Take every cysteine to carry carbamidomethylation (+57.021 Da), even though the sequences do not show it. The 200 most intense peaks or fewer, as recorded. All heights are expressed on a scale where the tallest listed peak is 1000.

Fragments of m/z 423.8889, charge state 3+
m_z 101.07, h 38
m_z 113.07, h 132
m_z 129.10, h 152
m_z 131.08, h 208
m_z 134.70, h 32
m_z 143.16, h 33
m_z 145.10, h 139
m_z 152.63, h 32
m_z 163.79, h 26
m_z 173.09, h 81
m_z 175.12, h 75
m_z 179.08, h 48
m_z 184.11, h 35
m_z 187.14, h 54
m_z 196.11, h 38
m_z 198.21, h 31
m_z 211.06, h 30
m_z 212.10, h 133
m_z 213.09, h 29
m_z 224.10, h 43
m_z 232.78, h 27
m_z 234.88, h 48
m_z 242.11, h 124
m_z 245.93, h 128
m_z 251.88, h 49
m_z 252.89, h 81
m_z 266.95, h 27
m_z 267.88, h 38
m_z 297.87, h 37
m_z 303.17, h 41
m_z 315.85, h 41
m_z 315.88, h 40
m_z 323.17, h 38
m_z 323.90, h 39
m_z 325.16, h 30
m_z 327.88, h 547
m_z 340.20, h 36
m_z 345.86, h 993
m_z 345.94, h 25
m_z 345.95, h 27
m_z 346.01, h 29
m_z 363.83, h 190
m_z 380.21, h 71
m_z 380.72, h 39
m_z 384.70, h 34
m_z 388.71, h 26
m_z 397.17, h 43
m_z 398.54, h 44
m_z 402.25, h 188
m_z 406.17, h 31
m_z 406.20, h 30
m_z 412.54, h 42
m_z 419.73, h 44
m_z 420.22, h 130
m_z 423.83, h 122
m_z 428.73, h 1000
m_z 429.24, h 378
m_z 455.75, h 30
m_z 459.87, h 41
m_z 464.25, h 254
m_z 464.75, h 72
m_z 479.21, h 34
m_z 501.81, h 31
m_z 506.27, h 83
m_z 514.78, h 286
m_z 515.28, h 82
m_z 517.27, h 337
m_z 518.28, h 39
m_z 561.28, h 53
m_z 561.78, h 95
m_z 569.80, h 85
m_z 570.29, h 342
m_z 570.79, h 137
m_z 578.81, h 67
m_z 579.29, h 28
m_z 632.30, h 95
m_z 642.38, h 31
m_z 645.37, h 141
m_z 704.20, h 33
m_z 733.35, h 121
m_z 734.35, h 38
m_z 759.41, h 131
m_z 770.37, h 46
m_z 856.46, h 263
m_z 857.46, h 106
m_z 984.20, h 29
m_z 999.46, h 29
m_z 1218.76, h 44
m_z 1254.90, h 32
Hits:
1. (ac)-AQTAPNKDVQR: 0.99
Modified residues: acetylation on the N-terminus
Formula: C52H88N18O19
Monoisotopic mass: 1268.6473 Da
Error: -1.9 ppm
Share of listed intensity explained: 50%
Backbone bonds with an ion: 10 of 10
Residues whose order the peaks leave open: none
Labelled peaks: 101.07 [Imm-Q], 145.10 [int. TA-CO], 173.09 [int. TA], 175.12 [y1], 212.10 [int. PN], 224.10 [b2-H2O], 242.11 [b2], 303.17 [y2], 340.20 [int. PNK], 380.21 [y6++], 397.17 [b4-NH3], 402.25 [y3], 420.22 [y7-NH3++], 428.73 [y7++], 429.24 [y7++ 13C], 464.25 [y8++], 464.75 [y8++ 13C], 514.78 [y9++], 515.28 [y9++ 13C], 517.27 [y4], 518.28 [y4 13C], 569.80 [y10-H2O++], 570.29 [y10-NH3++], 570.79 [y10-NH3++ 13C], 578.81 [y10++], 645.37 [y5], 759.41 [y6], 856.46 [y7]

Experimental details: The sample material stems from Homo sapiens. Enzyme: trypsin. Fragmentation was done with HCD.